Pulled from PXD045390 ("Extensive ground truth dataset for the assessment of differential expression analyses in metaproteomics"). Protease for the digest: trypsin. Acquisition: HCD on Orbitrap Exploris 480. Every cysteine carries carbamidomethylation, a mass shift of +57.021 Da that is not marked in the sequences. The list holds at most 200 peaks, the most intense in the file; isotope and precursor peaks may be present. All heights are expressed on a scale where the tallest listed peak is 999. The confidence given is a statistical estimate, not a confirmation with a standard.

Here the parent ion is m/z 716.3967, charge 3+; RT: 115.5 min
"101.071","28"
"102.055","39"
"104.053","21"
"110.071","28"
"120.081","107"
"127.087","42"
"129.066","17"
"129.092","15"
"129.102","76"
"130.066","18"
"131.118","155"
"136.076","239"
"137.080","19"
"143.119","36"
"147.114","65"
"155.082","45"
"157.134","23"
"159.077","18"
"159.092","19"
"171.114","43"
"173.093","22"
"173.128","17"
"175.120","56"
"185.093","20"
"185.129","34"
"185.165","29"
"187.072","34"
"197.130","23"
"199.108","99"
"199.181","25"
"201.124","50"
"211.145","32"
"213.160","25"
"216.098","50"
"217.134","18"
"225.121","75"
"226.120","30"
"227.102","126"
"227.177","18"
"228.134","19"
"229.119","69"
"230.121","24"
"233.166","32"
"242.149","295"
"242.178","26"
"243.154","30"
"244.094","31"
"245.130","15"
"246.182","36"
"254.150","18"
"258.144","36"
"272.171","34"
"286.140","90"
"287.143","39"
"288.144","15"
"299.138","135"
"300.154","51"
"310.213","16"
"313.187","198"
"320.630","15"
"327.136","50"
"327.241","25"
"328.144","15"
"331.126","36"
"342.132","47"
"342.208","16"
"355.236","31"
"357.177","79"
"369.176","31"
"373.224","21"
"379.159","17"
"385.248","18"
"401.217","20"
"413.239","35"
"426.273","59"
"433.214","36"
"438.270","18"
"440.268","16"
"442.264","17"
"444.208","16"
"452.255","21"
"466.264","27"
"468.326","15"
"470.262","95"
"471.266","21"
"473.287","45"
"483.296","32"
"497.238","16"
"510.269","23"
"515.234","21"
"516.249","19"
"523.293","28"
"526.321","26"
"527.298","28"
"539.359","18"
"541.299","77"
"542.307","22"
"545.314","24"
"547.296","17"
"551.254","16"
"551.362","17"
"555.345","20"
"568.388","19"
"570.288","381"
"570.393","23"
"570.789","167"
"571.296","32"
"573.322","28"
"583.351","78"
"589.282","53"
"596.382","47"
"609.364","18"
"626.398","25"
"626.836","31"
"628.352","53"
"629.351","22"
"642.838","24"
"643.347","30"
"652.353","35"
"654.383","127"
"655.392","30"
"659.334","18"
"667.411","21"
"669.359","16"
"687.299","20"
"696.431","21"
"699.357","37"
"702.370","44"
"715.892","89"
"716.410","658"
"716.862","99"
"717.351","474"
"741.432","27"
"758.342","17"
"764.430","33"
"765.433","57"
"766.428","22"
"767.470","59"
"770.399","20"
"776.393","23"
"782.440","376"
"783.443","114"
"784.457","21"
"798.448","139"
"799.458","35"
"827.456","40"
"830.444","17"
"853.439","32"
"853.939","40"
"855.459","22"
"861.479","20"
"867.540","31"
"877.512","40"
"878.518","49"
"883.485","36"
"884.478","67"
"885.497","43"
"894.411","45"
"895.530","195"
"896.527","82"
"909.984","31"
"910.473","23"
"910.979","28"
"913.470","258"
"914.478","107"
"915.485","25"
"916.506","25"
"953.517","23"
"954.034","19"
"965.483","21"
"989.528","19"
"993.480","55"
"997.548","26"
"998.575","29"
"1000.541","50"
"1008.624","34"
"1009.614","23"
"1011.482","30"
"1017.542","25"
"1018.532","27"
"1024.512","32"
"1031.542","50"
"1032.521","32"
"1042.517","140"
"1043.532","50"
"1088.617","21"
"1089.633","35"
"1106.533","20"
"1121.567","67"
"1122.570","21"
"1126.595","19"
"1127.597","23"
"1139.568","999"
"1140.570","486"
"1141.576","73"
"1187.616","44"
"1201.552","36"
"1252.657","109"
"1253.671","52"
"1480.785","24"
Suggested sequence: LQALGLADILPEN(+0.98)GLTSGHVK
Reliability: 99%
PTMs: deamidation on N13
Error: +2.3 ppm
Intensity explained: 54%
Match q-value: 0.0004
Precursor neutral mass: 2146.168 Da
Ion assignments:
147.114 y1+
246.182 y2+
440.268 y4+
527.298 y5+
628.352 y6+
741.432 y7+
798.448 y8+
913.470 y9+
1042.517 y10+
1139.568 y11+
570.288 y11++
1252.657 y12+
626.836 y12++
1480.785 y14+
776.393 y15++
953.517 y19++
1017.542 y20++
242.149 b2+
313.187 b3+
426.273 b4+
483.296 b5+
596.382 b6+
667.411 b7+
782.440 b8+
895.530 b9+
1008.624 b10+
129.102 y1-H2O+
510.269 y5-NH3+
1024.512 y10-H2O+
1121.567 y11-H2O+
225.121 b2-NH3+
466.264 b5-NH3+
764.430 b8-H2O+
877.512 b9-H2O+
878.518 b9-NH3+
568.388 a6+
143.119 internal-LG-CO
157.134 internal-AL-CO
159.077 internal-AD-CO
171.114 internal-LG
185.129 internal-AL
187.072 internal-AD
199.108 internal-PE-CO
199.181 internal-IL-CO
201.124 internal-DI-CO
211.145 internal-LP
227.102 internal-PE
227.177 internal-IL
229.119 internal-DI
286.140 internal-N(+0.98)GL
300.154 internal-LAD
342.132 internal-PEN(+0.98)
355.236 internal-ALGL
357.177 internal-GLAD
413.239 internal-LADI
101.071 imm(Q)
102.055 imm(E)
110.071 imm(H)
230.121 internal-DI isotope
243.154 b2+ isotope
287.143 internal-N(+0.98)GL isotope
288.144 internal-N(+0.98)GL 2nd isotope
570.789 y11++ isotope
629.351 y6+ isotope
783.443 b8+ isotope
799.458 y8+ isotope
896.527 b9+ isotope
914.478 y9+ isotope
915.485 y9+ 2nd isotope
1122.570 y11-H2O+ isotope
1140.570 y11+ isotope
1141.576 y11+ 2nd isotope
1253.671 y12+ isotope